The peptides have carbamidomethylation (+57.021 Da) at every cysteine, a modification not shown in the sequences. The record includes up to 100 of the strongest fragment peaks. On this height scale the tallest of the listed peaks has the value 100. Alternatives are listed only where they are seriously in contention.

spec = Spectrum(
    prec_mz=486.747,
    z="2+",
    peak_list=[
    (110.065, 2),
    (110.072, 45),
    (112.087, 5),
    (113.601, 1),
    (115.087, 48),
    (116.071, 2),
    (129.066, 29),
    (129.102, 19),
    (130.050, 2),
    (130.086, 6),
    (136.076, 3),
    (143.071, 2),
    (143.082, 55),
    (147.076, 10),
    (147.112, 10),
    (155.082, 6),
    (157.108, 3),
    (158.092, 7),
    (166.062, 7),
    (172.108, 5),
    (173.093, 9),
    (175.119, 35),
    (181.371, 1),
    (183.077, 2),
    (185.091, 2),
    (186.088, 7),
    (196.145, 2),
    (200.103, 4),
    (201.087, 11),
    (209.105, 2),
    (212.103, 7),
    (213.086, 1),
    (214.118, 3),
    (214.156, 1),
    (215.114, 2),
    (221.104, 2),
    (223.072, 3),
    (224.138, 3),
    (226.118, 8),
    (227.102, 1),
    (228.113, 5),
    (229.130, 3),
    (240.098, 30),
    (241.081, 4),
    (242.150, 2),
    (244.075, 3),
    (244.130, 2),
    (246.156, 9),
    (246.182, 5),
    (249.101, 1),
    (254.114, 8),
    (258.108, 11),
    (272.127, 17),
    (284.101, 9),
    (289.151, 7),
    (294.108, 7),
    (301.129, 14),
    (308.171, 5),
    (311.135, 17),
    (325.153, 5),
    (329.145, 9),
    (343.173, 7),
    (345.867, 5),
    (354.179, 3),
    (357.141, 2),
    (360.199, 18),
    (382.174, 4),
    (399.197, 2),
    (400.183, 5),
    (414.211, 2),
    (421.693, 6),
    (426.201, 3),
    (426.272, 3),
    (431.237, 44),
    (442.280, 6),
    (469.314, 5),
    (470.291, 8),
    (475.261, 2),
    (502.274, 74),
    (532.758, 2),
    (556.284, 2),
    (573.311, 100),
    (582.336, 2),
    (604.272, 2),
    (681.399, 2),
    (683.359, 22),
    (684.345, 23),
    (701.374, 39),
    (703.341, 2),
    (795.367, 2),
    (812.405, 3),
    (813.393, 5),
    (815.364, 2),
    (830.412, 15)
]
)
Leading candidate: AAEQAAANAR
P(correct): 0.99
Molecular formula: C38H65N15O15; Monoisotopic mass: 971.4785 Da; Explained intensity: 66%; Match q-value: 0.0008; Precursor neutral mass: 971.479 Da
Fragment ions:
Imm-R-NH3: 112.09
a2: 115.09
b2: 143.08
y1-H2O: 157.11
y1-NH3: 158.09
int. QA-CO: 172.11
int. AE-CO: 173.09
y1: 175.12
int. AE-H2O: 183.08
int. AN: 186.09
int. QA: 200.10
int. AE: 201.09
int. AAA: 214.12
y2-NH3: 229.13
int. EQ-H2O: 240.10
a3: 244.13
y2: 246.16
b3-H2O: 254.11
int. EQ: 258.11
b3: 272.13
int. AEQ-H2O: 311.14
int. AEQ: 329.15
y3-NH3: 343.17
y3: 360.20
b4-H2O: 382.17
b4: 400.18
y4-NH3: 414.21
y4: 431.24
y5: 502.27
y6-NH3: 556.28
y6: 573.31
y7-NH3: 684.35
y7: 701.37
y8-H2O: 812.41
y8-NH3: 813.39
y8: 830.41

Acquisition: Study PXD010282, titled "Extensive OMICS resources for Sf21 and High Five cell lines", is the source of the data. Species in the dataset: Spodoptera frugiperda and Trichoplusia ni. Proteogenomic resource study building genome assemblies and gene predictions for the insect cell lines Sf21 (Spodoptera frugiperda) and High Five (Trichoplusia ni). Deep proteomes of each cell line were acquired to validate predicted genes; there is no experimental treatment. The sample: strain: Sf21; material: cells; extract: tryptic peptides, high pH reversed-phase prefractionated; method: MaxQuant Andromeda peak list, HCD FTMS. Enzyme: trypsin. Processing: isotope clusters collapsed and converted to charge 1; other peaks left as measured.